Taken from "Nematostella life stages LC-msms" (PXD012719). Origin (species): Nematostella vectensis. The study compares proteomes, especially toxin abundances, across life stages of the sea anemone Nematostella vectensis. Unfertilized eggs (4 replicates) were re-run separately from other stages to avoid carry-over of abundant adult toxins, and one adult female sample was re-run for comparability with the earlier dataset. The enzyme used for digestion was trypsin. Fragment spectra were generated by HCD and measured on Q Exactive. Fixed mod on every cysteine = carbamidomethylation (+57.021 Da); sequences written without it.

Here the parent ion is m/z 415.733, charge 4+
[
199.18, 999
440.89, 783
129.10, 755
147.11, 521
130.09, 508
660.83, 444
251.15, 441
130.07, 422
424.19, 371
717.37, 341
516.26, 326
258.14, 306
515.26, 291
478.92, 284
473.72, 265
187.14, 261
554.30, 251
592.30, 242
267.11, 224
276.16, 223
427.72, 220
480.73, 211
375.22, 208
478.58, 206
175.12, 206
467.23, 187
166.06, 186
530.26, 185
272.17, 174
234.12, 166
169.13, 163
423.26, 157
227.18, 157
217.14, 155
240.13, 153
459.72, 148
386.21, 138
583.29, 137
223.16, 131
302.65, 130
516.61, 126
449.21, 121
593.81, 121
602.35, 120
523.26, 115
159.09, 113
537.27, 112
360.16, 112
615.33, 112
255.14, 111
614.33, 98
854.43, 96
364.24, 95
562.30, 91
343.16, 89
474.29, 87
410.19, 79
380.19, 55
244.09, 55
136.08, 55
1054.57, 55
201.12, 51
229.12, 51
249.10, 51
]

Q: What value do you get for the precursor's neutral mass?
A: The calculation (m/z − 1.00728) × 4 returns 1658.903 Da.

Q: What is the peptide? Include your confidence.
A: LILHESIHDQVVEK [firm, 99%]

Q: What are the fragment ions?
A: y1-H2O (129.10), y1-NH3 (130.09), y1 (147.11), a2 (199.18), internal SI (201.12), internal LH-CO (223.16), b2 (227.18), internal VE (229.12), internal DQ (244.09), internal HE-H2O (249.10), internal LH (251.15), y2-H2O (258.14), internal HE (267.11), y2 (276.16), internal DQV (343.16), internal ILH (364.24), y3 (375.22), internal LHE (380.19), y7++ (427.72), y11+++ (440.89), y4 (474.29), y12+++ (478.58), y12+++ iso1 (478.92), y10-H2O++ (583.29), y10++ (592.30), b10++ (593.81), y5 (602.35), y11++ (660.83), y6 (717.37), y7 (854.43)

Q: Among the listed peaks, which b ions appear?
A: b2 and b10.

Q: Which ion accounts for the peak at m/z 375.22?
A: At m/z 375.22 the ion is y3, which denotes the last 3 residues (VEK), charge 1+.

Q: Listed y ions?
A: y1, y2, y3, y4, y5, y6, y7, y10, y11 and y12.

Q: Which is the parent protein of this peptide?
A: aldehyde dehydrogenase (NAD(+)) (NEMVEDRAFT_v1g175287, A7SXC6), residues 343 to 356; the same sequence is also encoded elsewhere (other genes: 1).